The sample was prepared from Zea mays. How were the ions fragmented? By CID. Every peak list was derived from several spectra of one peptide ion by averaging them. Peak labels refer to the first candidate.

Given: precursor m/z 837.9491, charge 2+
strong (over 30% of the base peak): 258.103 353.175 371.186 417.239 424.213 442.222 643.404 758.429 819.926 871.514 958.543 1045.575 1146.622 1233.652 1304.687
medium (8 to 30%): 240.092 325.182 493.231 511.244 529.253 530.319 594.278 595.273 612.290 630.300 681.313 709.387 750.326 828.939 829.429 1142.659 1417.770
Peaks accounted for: y(3) = 417.239, y(4) = 530.319, y(5) = 643.404, y(6) = 758.429, y(7) = 871.514, y(8) = 958.543, y(9) = 1045.575, y(10) = 1146.622, y(11) = 1233.652, y(12) = 1304.687, y(13) = 1417.770, y(13)²⁺ = 709.387, b(2) = 258.103, b(3) = 371.186, b(4) = 442.222, b(5) = 529.253, b(6) = 630.300, b(2)-H2O = 240.092, b(3)-H2O = 353.175, b(4)-H2O = 424.213, b(5)-H2O = 511.244, b(6)-H2O = 612.290, precursor-H2O²⁺ = 828.939, precursor-NH3²⁺ = 829.429
Rank 1: EQLASTSSLDLLLER
P(correct): 99%
Modified residues: none
Molecular formula: C71H123N19O27
Monoisotopic mass: 1673.8836 Da
Cleavages seen: 11 of 14
Order taken from the database: E1-Q2, L13-R15